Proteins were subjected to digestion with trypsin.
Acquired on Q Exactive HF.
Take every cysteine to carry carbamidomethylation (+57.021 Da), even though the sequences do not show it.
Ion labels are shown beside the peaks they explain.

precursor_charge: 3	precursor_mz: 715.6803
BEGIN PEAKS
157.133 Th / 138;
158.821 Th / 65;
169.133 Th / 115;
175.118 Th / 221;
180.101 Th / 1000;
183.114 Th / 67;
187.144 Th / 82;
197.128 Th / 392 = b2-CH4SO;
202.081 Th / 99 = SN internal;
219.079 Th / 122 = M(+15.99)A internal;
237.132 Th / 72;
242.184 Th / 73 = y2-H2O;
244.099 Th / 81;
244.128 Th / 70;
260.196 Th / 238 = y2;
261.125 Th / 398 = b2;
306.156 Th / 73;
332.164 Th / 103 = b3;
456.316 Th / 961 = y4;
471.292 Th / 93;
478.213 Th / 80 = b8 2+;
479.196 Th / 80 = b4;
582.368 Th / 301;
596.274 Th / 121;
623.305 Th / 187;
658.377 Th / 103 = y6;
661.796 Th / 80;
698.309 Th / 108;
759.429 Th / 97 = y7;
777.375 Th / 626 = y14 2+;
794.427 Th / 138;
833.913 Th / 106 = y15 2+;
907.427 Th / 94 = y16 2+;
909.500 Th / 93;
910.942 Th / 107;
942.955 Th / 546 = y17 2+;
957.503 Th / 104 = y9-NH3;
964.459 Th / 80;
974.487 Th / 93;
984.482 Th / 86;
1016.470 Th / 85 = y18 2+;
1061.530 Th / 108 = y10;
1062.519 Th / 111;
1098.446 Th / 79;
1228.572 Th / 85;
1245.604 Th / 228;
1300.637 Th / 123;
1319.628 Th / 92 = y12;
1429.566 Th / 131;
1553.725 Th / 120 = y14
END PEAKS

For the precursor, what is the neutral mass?
2144.019 Da [(m/z − 1.00728) × 3].

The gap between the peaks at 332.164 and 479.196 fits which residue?
Subtraction gives 147.032, which matches the residue mass of methionine (M) with oxidation (147.035).

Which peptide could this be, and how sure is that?
LM(+15.99)AM(+15.99)IPHEESNTTSDPVIK
Confidence: 99%

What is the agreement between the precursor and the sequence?
A theoretical m/z of 715.6783 puts the error at +2.8 ppm.

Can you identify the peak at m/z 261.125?
The annotation at m/z 261.125 is b2, which stands for the first 2 residues (LM), charge 1+.

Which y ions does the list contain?
y2, y4, y6, y7, y10, y12, y14, y15, y16, y17 and y18.

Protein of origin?
Achaete scute target 1 (A0A7M7QZ20), residues 391 to 409.